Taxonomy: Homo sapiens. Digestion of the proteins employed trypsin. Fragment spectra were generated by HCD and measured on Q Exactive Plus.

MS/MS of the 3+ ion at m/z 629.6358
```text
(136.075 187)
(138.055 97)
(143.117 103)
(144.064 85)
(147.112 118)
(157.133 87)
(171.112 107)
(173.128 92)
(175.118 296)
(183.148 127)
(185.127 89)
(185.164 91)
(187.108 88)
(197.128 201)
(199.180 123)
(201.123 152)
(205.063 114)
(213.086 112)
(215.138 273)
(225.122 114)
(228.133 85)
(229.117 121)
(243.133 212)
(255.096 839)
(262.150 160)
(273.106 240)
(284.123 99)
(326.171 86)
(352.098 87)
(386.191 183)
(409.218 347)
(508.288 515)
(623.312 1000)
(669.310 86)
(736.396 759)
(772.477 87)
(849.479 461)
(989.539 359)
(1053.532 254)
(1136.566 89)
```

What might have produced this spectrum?
1. [Acetyl]-TELETAM[Oxidation]GM[Oxidation]IIDVFSR (0.99)

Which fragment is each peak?
b1	144.064
y1	175.118
int. ID-CO	201.123
int. M[Oxidation]G	205.063
int. EL-CO	215.138
int. EL-H2O	225.122
int. ID	229.117
int. EL	243.133
b2-H2O	255.096
y2	262.150
b2	273.106
int. M[Oxidation]GM[Oxidation]	352.098
b3	386.191
y3	409.218
y4	508.288
y5	623.312
b6-H2O	669.310
y6	736.396
y7	849.479
y9-CH4SO	989.539
y9	1053.532
y10-CH4SO	1136.566